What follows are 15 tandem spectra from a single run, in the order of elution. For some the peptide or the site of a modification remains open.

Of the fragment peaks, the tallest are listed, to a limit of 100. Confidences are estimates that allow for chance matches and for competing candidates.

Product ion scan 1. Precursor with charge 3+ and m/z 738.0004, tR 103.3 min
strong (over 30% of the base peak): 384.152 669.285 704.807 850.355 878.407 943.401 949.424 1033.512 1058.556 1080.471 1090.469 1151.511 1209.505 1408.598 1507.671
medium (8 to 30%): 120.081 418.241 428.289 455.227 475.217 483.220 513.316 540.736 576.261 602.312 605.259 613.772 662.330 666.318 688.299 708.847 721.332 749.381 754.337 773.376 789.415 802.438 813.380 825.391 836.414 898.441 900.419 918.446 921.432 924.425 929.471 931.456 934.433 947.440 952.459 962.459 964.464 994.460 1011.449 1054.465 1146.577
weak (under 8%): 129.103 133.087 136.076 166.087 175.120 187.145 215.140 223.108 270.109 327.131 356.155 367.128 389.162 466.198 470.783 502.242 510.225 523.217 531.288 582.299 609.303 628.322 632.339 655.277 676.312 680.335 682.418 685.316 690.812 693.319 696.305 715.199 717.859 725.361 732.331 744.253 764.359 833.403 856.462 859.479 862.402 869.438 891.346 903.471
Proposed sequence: SVEMHHEVMEQAVPGDNVGF
Match probability: 0.90
Error: +3.1 ppm | Backbone bonds with an ion: 9 of 19
Ions assigned: 166.087 (y1); 223.108 (y2); 850.355 (b7); 949.424 (b8); 475.217 (b8^2); 1080.471 (b9); 540.736 (b9^2); 1209.505 (b10); 605.259 (b10^2); 669.285 (b11^2); 1408.598 (b12); 704.807 (b12^2); 1507.671 (b13); 754.337 (b13^2); 688.299 (y7-NH3); 1054.465 (y19-NH3^2); 921.432 (a8); 732.331 (p-NH3^3); 270.109 (int(PGD)); 384.152 (int(PGDN)); 483.220 (int(PGDNV)); 120.081 (F immonium)

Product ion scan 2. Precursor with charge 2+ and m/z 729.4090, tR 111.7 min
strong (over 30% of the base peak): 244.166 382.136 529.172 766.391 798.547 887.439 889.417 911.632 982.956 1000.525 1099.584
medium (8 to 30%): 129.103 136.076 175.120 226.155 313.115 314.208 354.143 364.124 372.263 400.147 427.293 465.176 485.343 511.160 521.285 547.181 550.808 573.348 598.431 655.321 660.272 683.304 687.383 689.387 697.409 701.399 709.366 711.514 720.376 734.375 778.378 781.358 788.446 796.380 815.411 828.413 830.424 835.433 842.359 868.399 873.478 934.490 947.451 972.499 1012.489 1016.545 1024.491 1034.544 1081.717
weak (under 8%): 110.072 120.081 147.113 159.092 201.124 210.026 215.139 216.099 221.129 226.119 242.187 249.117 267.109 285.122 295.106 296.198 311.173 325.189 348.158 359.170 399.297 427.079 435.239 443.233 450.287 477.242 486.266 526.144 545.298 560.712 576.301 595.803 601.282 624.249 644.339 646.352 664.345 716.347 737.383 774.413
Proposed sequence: GN[Ammonia-loss]GTSM[Oxidation]ISLIIKPK
Match probability: 0.70
Not ruled out: something unlisted (confidence 0.30)
Ions assigned: 147.113 (y1); 244.166 (y2); 372.263 (y3); 485.343 (y4); 598.431 (y5); 711.514 (y6); 798.547 (y7); 911.632 (y8); 573.348 (y10^2); 313.115 (b4); 400.147 (b5); 547.181 (b6); 660.272 (b7); 129.103 (y1-H2O); 226.155 (y2-H2O); 295.106 (b4-H2O); 382.136 (b5-H2O); 529.172 (b6-H2O); 683.304 (b8-CH4SO); 796.380 (b9-CH4SO); 285.122 (a4); 697.409 (p-CH4SO^2); 296.198 (int(ISL-H2O)); 314.208 (int(ISL)); 348.158 (int(SM[Oxidation]I)); 427.293 (int(ISLI))

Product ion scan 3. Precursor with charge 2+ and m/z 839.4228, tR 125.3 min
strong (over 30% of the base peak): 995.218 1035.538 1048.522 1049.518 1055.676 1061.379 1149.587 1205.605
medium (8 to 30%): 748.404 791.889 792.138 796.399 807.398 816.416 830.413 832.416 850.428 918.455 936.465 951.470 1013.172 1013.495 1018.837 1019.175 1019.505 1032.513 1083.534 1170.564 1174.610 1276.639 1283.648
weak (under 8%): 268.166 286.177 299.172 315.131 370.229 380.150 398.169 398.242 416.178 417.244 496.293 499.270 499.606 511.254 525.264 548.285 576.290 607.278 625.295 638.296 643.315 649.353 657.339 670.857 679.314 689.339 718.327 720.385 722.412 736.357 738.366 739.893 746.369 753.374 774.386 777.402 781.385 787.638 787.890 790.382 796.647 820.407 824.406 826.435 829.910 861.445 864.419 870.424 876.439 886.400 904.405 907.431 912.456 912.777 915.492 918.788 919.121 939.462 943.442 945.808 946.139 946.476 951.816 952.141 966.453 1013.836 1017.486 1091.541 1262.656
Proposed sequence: NEATINPTN[Deamidated]TLFDVK
Match probability: 0.60
Not ruled out: something unlisted (confidence 0.40)
Ions assigned: 722.412 (y6); 1035.538 (y9); 1149.587 (y10); 1262.656 (y11); 315.131 (b3); 416.178 (b4); 643.315 (b6); 1170.564 (b11); 820.407 (y7-NH3); 398.169 (b4-H2O); 511.254 (b5-H2O); 625.295 (b6-H2O); 830.413 (p-H2O^2)

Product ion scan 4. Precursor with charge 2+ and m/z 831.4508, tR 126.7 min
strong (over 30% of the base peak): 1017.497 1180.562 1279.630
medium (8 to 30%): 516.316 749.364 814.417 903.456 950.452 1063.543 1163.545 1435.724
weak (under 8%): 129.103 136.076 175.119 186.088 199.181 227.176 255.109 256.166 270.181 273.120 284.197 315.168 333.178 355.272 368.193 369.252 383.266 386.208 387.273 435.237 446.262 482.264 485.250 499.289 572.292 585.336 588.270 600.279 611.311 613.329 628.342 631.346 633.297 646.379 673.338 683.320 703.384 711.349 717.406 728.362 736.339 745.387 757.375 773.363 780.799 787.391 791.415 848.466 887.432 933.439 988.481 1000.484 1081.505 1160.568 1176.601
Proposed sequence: LLGVVYNASNN[Deamidated]ELVR
Match probability: 0.95
Error: +5.2 ppm | Backbone bonds with an ion: 11 of 14
Ions assigned: 175.119 (y1); 387.273 (y3); 516.316 (y4); 631.346 (y5); 745.387 (y6); 903.456 (y8); 1017.497 (y9); 1180.562 (y10); 1279.630 (y11); 1435.724 (y13); 227.176 (b2); 284.197 (b3); 383.266 (b4); 499.289 (y4-NH3); 613.329 (y5-H2O); 728.362 (y6-NH3); 1163.545 (y10-NH3); 199.181 (a2); 355.272 (a4); 186.088 (int(NA)); 255.109 (int(NAS-H2O)); 256.166 (int(GVV)); 270.181 (int(LGV)); 273.120 (int(NAS)); 369.252 (int(LGVV)); 136.076 (Y immonium)

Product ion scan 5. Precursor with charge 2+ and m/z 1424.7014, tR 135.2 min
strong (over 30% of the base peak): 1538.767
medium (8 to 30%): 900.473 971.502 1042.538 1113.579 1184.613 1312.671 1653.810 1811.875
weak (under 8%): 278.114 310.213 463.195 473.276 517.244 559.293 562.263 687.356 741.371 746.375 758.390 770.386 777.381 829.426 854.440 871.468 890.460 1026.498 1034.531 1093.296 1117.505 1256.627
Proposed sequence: VNYNAPVLYGTDPEGAAAAAAAAQQQQR as its M+3 isotope
Match probability: 0.99
Backbone bonds with an ion: 15 of 27
Ions assigned: 559.293 (y4); 687.356 (y5); 829.426 (y7); 900.473 (y8); 971.502 (y9); 1042.538 (y10); 1113.579 (y11); 1184.613 (y12); 1312.671 (y14); 1538.767 (y16); 1653.810 (y17); 1811.875 (y19); 562.263 (b5); 758.390 (b7); 871.468 (b8); 1034.531 (b9); 854.440 (b8-NH3); 278.114 (int(NY)); 310.213 (int(PVL)); 463.195 (int(NYNA)); 473.276 (int(PVLY))

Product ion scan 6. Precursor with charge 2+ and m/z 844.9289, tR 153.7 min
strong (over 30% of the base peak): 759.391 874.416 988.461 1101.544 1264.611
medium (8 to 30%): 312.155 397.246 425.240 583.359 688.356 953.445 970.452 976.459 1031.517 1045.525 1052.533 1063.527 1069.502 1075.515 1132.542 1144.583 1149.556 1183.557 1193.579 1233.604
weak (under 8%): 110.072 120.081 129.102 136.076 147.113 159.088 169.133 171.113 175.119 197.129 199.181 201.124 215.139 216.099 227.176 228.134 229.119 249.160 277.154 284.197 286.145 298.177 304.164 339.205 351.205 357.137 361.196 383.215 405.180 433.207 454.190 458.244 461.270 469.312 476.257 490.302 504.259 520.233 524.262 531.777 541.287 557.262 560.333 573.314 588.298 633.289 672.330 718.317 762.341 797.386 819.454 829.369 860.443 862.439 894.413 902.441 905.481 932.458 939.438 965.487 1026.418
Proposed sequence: [Delta:H(2)C(2)]-LGDIYINDAFGTAHR
Match probability: 0.85
Not ruled out: something unlisted (confidence 0.15)
Error: +6.8 ppm | Backbone bonds with an ion: 11 of 14
Ions assigned: 175.119 (y1); 383.215 (y3); 541.287 (y5); 688.356 (y6); 759.391 (y7); 874.416 (y8); 988.461 (y9); 1101.544 (y10); 1264.611 (y11); 197.129 (b2); 312.155 (b3); 425.240 (b4); 588.298 (b5); 524.262 (y5-NH3); 970.452 (y9-H2O); 169.133 (a2); 397.246 (a4); 201.124 (int(DI-CO)); 228.134 (int(IN)); 229.119 (int(DI)); 249.160 (int(IY-CO)); 277.154 (int(IY)); 110.072 (H immonium); 120.081 (F immonium); 136.076 (Y immonium)

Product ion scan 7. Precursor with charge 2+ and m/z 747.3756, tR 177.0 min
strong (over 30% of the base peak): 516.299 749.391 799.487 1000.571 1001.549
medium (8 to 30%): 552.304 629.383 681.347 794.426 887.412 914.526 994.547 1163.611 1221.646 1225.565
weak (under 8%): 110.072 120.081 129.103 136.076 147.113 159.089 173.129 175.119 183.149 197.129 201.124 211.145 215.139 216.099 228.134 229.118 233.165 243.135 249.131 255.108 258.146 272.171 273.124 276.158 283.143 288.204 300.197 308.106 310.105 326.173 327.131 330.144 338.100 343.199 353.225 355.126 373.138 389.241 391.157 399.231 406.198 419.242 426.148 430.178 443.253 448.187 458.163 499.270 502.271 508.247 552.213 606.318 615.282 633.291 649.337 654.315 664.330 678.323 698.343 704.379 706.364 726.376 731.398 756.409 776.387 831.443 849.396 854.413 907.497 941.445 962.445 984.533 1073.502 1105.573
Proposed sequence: GTNGYSN[Deamidated]GLLPMLR
Match probability: 0.99
Error: +1.5 ppm | Backbone bonds with an ion: 10 of 13
Ions assigned: 175.119 (y1); 288.204 (y2); 419.242 (y3); 516.299 (y4); 629.383 (y5); 799.487 (y7); 914.526 (y8); 1001.549 (y9); 1221.646 (y11); 273.124 (b3); 330.144 (b4); 499.270 (y4-NH3); 984.533 (y9-NH3); 255.108 (b3-H2O); 183.149 (int(LP-CO)); 211.145 (int(LP)); 216.099 (int(TN)); 136.076 (Y immonium)

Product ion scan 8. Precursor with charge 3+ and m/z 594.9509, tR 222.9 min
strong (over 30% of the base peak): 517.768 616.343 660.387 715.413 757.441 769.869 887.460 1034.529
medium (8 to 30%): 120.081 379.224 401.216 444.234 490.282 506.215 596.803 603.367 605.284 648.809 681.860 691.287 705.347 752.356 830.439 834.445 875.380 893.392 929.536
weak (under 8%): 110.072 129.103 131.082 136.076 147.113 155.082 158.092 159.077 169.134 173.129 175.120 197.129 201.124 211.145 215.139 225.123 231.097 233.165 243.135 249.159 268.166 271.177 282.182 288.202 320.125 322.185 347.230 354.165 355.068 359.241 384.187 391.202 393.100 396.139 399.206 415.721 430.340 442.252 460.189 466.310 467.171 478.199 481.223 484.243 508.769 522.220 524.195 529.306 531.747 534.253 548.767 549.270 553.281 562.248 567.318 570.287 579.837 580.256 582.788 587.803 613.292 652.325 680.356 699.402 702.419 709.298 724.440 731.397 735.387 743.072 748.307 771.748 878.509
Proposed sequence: EIELAEGEMPGLMALR and an aluminium ion in place of three protons (+23.958 Da), position not fixed by the fragments
Match probability: 0.90
Ions assigned: 175.120 (y1); 288.202 (y2); 359.241 (y3); 490.282 (y4); 603.367 (y5); 660.387 (y6); 757.441 (y7); 379.224 (y7^2); 243.135 (b2); 396.139 (b3); 580.256 (b5); 709.298 (b6); 158.092 (y1-NH3); 271.177 (y2-NH3); 322.185 (y6-NH3^2); 225.123 (b2-H2O); 562.248 (b5-H2O); 691.287 (b6-H2O); 748.307 (b7-H2O); 215.139 (a2); 268.166 (int(PGL)); 399.206 (int(MPGL)); 467.171 (int(E[Cation:Al]LAE))

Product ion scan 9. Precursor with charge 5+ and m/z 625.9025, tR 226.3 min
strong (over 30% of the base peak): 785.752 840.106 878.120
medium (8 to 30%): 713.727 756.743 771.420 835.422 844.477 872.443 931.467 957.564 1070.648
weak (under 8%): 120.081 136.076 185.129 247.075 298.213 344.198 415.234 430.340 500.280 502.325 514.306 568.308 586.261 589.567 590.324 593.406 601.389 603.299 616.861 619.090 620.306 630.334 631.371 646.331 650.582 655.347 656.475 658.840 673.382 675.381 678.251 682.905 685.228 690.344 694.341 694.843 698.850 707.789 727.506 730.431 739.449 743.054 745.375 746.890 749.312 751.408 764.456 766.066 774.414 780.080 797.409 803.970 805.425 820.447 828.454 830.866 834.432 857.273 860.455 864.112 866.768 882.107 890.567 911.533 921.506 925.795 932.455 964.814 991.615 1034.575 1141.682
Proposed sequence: LAKELPPPSEEIKTGEDEDEEDNDALLK as its M+1 isotope
Match probability: 0.15
Not ruled out: LAKELPPPSEEIKTGEDEDEEDN[Deamidated]DALLK (confidence 0.10); something unlisted (confidence 0.75)
The 1 Da shift has two readings: isotope or deamidation.
Ions assigned (top candidate): 673.382 (y6); 185.129 (b2); 860.455 (b16^2)

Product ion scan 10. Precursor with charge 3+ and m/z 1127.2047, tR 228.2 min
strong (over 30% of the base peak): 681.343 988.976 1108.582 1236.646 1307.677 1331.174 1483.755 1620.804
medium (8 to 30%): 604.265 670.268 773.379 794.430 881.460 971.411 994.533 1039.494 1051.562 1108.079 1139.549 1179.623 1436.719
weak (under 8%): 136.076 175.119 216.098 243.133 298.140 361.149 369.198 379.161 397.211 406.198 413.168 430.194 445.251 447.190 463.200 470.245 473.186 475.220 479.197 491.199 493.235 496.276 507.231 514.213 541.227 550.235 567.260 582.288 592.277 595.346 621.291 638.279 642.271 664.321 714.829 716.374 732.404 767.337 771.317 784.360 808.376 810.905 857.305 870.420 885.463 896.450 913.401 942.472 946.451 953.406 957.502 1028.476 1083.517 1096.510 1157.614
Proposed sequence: QSYLEYFGLAETPAEDQEAGAGGLSLPNTGHR as its M+1 isotope
Match probability: 0.99
Backbone bonds with an ion: 20 of 31
Ions assigned: 175.119 (y1); 369.198 (y3); 470.245 (y4); 681.343 (y6); 794.430 (y7); 881.460 (y8); 994.533 (y9); 1051.562 (y10); 1108.582 (y11); 1179.623 (y12); 1236.646 (y13); 1307.677 (y14); 1436.719 (y15); 988.976 (y20^2); 1039.494 (y21^2); 1139.549 (y23^2); 216.098 (b2); 379.161 (b3); 621.291 (b5); 784.360 (b6); 567.260 (y5-NH3); 664.321 (y6-NH3); 361.149 (b3-H2O); 475.220 (b4-NH3); 604.265 (b5-NH3); 767.337 (b6-NH3); 913.401 (b7-H2O); 971.411 (b8-NH3); 1083.517 (b9-H2O); 243.133 (int(LE)); 298.140 (int(PAE)); 406.198 (int(YLE)); 413.168 (int(PAED)); 507.231 (int(PNTGH)); 541.227 (int(PAEDQ)); 670.268 (int(PAEDQE)); 136.076 (Y immonium)

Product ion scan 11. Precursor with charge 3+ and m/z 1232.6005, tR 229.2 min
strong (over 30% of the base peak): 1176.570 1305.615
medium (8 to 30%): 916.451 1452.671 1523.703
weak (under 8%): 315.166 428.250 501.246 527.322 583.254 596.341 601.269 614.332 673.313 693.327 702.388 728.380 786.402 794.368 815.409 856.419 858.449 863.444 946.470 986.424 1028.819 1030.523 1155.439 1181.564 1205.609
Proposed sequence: NSLLVSPM[Oxidation]PTASTSQILGNNEAFEPYTSNIYYR as its M+2 isotope
Match probability: 0.70
Not ruled out: NSLLVSPM[Oxidation]PTASTSQILGN[Deamidated]NEAFEPYTSNIYYR as its M+1 isotope (confidence 0.10); NSLLVSPM[Oxidation]PTASTSQILGNN[Deamidated]EAFEPYTSNIYYR as its M+1 isotope (confidence 0.05); something unlisted (confidence 0.15)
The 1 Da shift has two readings: isotope or deamidation.
Ions assigned (top candidate): 501.246 (y3); 614.332 (y4); 728.380 (y5); 815.409 (y6); 916.451 (y7); 1176.570 (y9); 1305.615 (y10); 1452.671 (y11); 1523.703 (y12); 315.166 (b3); 428.250 (b4); 527.322 (b5); 858.449 (b8); 1181.564 (y20-NH3^2); 596.341 (b6-H2O); 601.269 (int(PM[Oxidation]PTAS))

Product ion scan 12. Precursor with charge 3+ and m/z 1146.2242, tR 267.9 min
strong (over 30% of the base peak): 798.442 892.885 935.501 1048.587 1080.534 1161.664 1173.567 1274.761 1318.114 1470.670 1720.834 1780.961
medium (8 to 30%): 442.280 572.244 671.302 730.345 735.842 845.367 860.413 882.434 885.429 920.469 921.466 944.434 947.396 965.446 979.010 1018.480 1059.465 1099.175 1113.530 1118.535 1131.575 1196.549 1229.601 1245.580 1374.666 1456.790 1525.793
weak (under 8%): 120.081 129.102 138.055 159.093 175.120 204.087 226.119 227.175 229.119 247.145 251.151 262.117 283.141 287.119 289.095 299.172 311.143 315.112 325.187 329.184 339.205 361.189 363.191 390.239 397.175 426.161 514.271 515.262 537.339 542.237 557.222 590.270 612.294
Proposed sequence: EAGANFVIC[Carbamidomethyl]Q[Deamidated]WGFDDEANHLLLHENIPAVR
Match probability: 0.85
Not ruled out: something unlisted (confidence 0.15)
Error: +5.9 ppm | Backbone bonds with an ion: 11 of 29
Ions assigned: 175.120 (y1); 442.280 (y4); 798.442 (y7); 935.501 (y8); 1048.587 (y9); 1161.664 (y10); 1274.761 (y11); 1080.534 (y19^2); 1173.567 (y20^2); 1318.114 (y22^2); 1374.666 (y23^2); 1229.601 (y21-NH3^2); 426.161 (b5-NH3); 572.244 (b6-H2O); 671.302 (b7-H2O); 944.434 (b9-H2O); 227.175 (int(LL)); 251.151 (int(HL)); 262.117 (int(NF)); 325.187 (int(NIP)); 120.081 (F immonium); 159.093 (W immonium)

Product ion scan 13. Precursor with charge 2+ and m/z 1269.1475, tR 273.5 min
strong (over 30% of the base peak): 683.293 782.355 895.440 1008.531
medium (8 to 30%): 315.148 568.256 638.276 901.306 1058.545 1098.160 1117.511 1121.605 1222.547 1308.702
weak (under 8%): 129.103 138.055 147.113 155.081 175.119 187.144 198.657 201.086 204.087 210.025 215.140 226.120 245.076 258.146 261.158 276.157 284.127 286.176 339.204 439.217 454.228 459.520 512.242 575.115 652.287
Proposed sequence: TLAENSGIDAQESVLILVDEYEK as its M+1 isotope
Match probability: 0.95
Backbone bonds with an ion: 11 of 22
Ions assigned: 147.113 (y1); 276.157 (y2); 439.217 (y3); 568.256 (y4); 683.293 (y5); 782.355 (y6); 895.440 (y7); 1008.531 (y8); 1121.605 (y9); 215.140 (b2); 286.176 (b3); 129.103 (y1-H2O); 258.146 (y2-H2O); 512.242 (b5-NH3); 187.144 (a2); 201.086 (int(AE)); 245.076 (int(DE))

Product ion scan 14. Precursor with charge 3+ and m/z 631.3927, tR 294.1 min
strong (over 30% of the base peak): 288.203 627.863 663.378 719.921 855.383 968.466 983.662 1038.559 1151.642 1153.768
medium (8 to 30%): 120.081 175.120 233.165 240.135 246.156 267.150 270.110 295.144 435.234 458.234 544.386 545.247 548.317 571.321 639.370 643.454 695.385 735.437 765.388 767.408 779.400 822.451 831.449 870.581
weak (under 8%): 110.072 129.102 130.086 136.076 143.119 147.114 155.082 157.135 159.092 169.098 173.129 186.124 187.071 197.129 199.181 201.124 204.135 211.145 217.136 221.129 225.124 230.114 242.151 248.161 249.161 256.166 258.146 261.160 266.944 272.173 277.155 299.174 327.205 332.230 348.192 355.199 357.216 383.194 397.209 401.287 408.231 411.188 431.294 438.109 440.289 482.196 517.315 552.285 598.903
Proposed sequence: GSIVGPDLAVLNLVLVK[Carbamidomethyl]K
Match probability: 0.75
Not ruled out: something unlisted (confidence 0.25)
Ions assigned: 147.114 (y1); 332.230 (y2); 431.294 (y3); 544.386 (y4); 643.454 (y5); 870.581 (y7); 983.662 (y8); 1153.768 (y10); 258.146 (b3); 357.216 (b4); 129.102 (y1-H2O); 130.086 (y1-NH3); 240.135 (b3-H2O)

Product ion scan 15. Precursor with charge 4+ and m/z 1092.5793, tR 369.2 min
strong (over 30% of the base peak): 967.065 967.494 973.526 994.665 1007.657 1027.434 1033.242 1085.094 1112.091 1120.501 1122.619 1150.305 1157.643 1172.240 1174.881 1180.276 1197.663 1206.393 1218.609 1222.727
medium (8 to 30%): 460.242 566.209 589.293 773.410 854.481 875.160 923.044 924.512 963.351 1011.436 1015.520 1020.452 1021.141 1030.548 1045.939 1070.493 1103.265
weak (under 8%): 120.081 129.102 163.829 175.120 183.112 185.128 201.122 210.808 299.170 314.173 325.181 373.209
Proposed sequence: IAEVFAPSFC[Carbamidomethyl]RPPTKPDAQAPIVTQM[Oxidation]IVQAISLAIESPEK as its M+1 isotope
Match probability: 0.50
Not ruled out: something unlisted (confidence 0.50)
Ions assigned: 373.209 (y3); 460.242 (y4); 589.293 (y5); 773.410 (y7); 973.526 (y9); 1157.643 (y11); 185.128 (b2); 314.173 (b3); 129.102 (y1-H2O); 120.081 (F immonium)

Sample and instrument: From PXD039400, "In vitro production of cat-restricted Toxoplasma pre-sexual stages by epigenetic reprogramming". The study covers Homo sapiens and Toxoplasma gondii RH. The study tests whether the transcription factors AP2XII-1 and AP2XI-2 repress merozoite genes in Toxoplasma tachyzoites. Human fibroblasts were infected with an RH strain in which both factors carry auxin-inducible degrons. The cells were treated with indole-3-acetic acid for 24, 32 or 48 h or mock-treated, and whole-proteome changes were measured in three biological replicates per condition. Proteolysis: trypsin. MS instrument: Q Exactive HF.